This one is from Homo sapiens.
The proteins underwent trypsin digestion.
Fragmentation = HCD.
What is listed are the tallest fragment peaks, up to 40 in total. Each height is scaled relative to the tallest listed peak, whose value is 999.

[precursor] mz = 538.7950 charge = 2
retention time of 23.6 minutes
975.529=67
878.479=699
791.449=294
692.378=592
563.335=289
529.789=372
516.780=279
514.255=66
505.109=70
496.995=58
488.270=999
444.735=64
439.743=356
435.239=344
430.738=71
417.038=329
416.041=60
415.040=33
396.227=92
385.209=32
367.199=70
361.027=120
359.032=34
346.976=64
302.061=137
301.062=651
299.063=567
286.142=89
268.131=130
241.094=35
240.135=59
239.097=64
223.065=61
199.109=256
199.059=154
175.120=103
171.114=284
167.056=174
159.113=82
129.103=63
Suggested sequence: TPSVEKPYR [almost certain, 99%]
Intensity explained: 62%; Source protein: Zinc finger protein 202 (ZNF202, O95125); Residues: 474-482; Protein's organism: Homo sapiens; Measured neutral mass: 1075.575 Da
Annotated peaks: a_2 at 171.114; y_1 at 175.120; b_2 at 199.109; b_3-H2O at 268.131; b_3 at 286.142; b_4-H2O at 367.199; b_4 at 385.209; y_6^2 at 396.227; y_7-H2O^2 at 430.738; y_3 at 435.239; y_7^2 at 439.743; y_8^2 at 488.270; b_5 at 514.255; parent-H2O^2 at 529.789; y_4 at 563.335; y_5 at 692.378; y_6 at 791.449; y_7 at 878.479; y_8 at 975.529